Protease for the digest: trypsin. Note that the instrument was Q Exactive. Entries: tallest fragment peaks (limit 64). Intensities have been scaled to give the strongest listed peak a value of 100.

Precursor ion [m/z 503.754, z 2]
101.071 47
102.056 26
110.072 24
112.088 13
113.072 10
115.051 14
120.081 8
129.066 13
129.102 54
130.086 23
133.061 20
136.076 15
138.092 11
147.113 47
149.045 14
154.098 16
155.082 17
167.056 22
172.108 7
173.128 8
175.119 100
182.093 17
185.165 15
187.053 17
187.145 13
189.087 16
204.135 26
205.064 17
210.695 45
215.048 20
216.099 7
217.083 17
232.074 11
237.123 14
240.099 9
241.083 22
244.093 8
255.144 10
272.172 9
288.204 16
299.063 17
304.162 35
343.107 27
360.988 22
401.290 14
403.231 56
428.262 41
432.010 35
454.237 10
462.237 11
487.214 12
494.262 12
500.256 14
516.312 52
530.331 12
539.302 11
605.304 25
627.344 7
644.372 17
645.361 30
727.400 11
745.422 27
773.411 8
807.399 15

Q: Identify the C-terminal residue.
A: Arginine, symbol R.

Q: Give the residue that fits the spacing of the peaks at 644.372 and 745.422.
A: Delta = 101.050; match: threonine (T) (residue mass 101.048).

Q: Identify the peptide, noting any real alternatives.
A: GGM[Oxidation]TNELIR
Certainty: 99%
Alternatives: none found

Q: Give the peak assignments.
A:
mz,ion
175.119,y1
288.204,y2
401.290,y3
530.331,y4
644.372,y5
745.422,y6
115.051,b2
627.344,y5-NH3
102.056,imm. E
112.088,imm. R-NH3

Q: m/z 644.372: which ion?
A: m/z 644.372, ion y5, the last 5 residues (NELIR), charge 1+.

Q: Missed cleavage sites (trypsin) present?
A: None were missed.